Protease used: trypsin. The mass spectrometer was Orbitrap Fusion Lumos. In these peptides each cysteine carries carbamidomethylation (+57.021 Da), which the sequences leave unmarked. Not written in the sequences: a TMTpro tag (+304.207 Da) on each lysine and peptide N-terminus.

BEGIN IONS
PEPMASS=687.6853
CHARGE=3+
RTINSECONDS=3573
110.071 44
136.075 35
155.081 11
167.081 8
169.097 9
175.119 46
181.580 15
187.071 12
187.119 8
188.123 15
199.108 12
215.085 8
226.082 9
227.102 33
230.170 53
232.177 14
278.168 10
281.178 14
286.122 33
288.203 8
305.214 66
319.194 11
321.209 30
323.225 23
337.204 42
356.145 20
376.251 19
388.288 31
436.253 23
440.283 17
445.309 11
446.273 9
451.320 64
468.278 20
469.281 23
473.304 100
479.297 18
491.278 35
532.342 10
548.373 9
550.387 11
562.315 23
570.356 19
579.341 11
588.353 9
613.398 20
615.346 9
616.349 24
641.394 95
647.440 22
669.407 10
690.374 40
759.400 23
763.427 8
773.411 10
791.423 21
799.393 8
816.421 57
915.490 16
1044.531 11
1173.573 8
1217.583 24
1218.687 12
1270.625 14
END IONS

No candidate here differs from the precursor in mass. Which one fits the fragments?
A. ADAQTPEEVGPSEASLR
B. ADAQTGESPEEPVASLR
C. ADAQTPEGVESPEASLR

Chosen: A (ADAQTPEEVGPSEASLR).

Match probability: 99%
Peak annotations: y1 (175.119) | y2 (288.203) | y3^2 (188.123) | y4 (446.273) | y7 (759.400) | y8 (816.421) | y9 (915.490) | y10 (1044.531) | y11 (1173.573) | y12 (1270.625) | b1 (376.251) | b2 (491.278) | b3 (562.315) | b4 (690.374) | b5 (791.423) | y8-NH3 (799.393) | b5-H2O (773.411) | a5 (763.427) | internal PEE (356.145) | intact tag (305.214)